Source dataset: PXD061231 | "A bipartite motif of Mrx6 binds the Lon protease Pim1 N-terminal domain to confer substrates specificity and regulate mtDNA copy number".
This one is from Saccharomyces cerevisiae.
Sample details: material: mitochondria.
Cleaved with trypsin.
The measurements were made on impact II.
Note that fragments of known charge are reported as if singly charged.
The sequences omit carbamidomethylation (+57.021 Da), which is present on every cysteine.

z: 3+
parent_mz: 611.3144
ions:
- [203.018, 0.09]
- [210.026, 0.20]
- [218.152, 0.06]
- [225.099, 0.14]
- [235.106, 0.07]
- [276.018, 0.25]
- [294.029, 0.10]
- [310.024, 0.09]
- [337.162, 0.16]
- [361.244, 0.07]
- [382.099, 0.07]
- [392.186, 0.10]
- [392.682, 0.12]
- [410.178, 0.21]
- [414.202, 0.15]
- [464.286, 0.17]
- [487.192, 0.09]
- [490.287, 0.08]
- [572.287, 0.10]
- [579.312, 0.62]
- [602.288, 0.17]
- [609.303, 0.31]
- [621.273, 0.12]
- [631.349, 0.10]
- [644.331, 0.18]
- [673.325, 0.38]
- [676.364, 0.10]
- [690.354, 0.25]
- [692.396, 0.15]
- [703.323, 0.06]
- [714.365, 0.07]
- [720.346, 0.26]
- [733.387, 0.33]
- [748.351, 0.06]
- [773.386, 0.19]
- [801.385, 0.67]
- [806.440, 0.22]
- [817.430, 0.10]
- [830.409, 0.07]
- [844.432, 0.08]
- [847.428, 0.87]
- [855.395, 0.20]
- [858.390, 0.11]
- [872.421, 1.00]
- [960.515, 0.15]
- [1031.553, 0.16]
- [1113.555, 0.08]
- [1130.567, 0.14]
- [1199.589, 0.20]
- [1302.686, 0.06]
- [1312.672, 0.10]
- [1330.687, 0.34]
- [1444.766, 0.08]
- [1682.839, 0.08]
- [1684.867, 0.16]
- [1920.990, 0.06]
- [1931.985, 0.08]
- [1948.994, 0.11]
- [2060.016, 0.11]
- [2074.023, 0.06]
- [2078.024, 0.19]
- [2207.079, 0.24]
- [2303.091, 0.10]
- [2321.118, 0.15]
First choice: NTRETAQAINGWELTK (firm)
Modified residues: none
Explained intensity: 41%
Bond coverage: 9 of 15
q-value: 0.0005
Precursor neutral mass: 1830.921 Da
Annotation:
  361.244 y3
  392.186 b7-H2O²⁺
  392.682 b7-NH3²⁺
  487.192 int NGWE
  490.287 y4
  602.288 b5
  673.325 b6
  676.364 y5
  733.387 y6
  773.386 a7
  801.385 b7
  830.409 y7-NH3
  847.428 y7
  855.395 b8-NH3
  872.421 b8
  960.515 y8
  1031.553 y9